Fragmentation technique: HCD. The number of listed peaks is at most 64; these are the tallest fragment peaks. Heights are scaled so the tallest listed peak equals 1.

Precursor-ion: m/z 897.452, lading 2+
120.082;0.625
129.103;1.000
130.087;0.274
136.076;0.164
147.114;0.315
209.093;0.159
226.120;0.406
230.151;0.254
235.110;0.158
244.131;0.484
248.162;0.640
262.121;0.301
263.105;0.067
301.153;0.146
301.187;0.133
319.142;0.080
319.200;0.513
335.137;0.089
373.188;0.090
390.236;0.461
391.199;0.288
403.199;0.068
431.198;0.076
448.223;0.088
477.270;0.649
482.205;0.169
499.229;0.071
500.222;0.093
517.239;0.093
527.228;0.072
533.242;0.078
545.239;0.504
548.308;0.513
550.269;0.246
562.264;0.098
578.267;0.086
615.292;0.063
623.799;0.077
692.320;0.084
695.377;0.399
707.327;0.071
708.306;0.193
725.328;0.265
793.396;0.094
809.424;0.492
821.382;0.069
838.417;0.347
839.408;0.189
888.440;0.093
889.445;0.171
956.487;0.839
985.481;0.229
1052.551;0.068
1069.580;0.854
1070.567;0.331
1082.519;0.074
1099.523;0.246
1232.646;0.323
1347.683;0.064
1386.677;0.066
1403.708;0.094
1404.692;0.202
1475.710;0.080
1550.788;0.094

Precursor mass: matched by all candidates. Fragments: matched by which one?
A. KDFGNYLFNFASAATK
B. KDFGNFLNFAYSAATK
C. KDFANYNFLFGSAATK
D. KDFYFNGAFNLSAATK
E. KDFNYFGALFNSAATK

Answer: A

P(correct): 99%
Labelled peaks:
m/z 129.103: y1-18
m/z 1069.580: y10
m/z 956.487: y9
m/z 477.270: y5
m/z 248.162: y2
m/z 120.082: immonium F
m/z 319.200: y3
m/z 548.308: y6
m/z 545.239: b5-17
m/z 809.424: y8
m/z 244.131: b2
m/z 390.236: y4
m/z 226.120: b2-18
m/z 695.377: y7
m/z 838.417: b7
m/z 1232.646: y11
m/z 147.114: y1
m/z 262.121: internal FN
m/z 391.199: b3
m/z 130.087: y1-17
m/z 725.328: b6
m/z 230.151: y2-18
m/z 550.269: b9^2+
m/z 1099.523: b9
m/z 985.481: b8
m/z 1404.692: b12
m/z 708.306: b6-17
m/z 482.205: internal FGNY
m/z 136.076: immonium Y
m/z 235.110: internal DF-28
m/z 301.153: internal ASAA
m/z 301.187: y3-18
m/z 562.264: b5
m/z 1550.788: y14
m/z 1403.708: y13
m/z 888.440: precursor-18^2+
m/z 373.188: b3-18
m/z 335.137: internal GNY
m/z 448.223: b4
m/z 319.142: internal FGN
m/z 1475.710: b13
m/z 623.799: b10^2+
m/z 431.198: b4-17
m/z 1082.519: b9-17
m/z 707.327: b6-18
m/z 821.382: b7-17
m/z 1052.551: y10-17
m/z 263.105: internal DF
m/z 1386.677: y13-17
m/z 615.292: b10-17^2+